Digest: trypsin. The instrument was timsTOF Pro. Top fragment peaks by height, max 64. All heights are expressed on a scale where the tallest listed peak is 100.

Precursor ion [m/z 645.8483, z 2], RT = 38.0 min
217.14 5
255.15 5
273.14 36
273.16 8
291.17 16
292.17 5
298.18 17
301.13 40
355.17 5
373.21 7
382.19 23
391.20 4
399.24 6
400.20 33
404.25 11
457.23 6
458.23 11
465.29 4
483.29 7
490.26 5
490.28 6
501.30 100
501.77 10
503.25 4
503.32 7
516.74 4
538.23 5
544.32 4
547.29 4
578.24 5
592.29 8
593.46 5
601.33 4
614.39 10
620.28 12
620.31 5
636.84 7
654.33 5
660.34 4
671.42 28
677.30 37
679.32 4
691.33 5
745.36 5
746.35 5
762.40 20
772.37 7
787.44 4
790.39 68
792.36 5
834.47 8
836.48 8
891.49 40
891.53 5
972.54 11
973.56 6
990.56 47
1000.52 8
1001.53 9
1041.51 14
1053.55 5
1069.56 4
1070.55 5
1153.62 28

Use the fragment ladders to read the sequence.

The precursor at m/z 645.8483, charge 2+, has a neutral mass of 1289.682 Da.

y series, C-terminal residue first, counted from water plus a proton (19.018):
y ion 291.17: +272.15 = a stretch of undetermined residues
y ion 404.25: +113.08 = L/I
y ion 501.30: +97.05 = P
y ion 614.39: +113.09 = L/I
y ion 671.42: +57.03 = G
y ion 834.47: +163.05 = Y
y ion 891.49: +57.02 = G
y ion 990.56: +99.07 = V
y ion 1153.62: +163.06 = Y
Delta (MH+ - last y): 137.07 = H

Starting from a proton (1.007), the b series reads from the N-terminus:
b2 301.13: +300.12 = possibly H + Y, or N + W
b3 400.20: +99.07 = V
b5 620.28: +220.08 = possibly G + Y
b6 677.30: +57.02 = G
b7 790.39: +113.09 = L/I
b9 1000.52: +210.13 = possibly L/I + P
From the last b ion up to MH+ less water: 272.16 = a stretch of undetermined residues

Result: HYVGYGLPL[gap 272.15], incomplete where a mass is shown. L stands for leucine or isoleucine, which have the same mass.

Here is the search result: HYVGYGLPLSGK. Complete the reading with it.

The gap of 272.15 is SGK, calculated 272.148.
Its calculated mass is 1289.677 Da, and the precursor gives 1289.682.

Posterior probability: 0.99
Labelled peaks: [(501.30, "y5"), (790.39, "b7"), (990.56, "y10"), (891.49, "y9"), (301.13, "b2"), (677.30, "b6"), (273.14, "a2"), (400.20, "b3"), (671.42, "y7"), (1153.62, "y11"), (382.19, "b3-H2O"), (762.40, "a7"), (298.18, "internal-PLS"), (291.17, "y3"), (620.28, "b5"), (404.25, "y4"), (972.54, "y10-H2O"), (614.39, "y6"), (1001.53, "b9 isotope"), (834.47, "y8"), (1000.52, "b9"), (273.16, "y3-H2O"), (772.37, "b7-H2O"), (483.29, "y5-H2O"), (636.84, "p-H2O++"), (1069.56, "b10-H2O"), (391.20, "internal-GYGL")]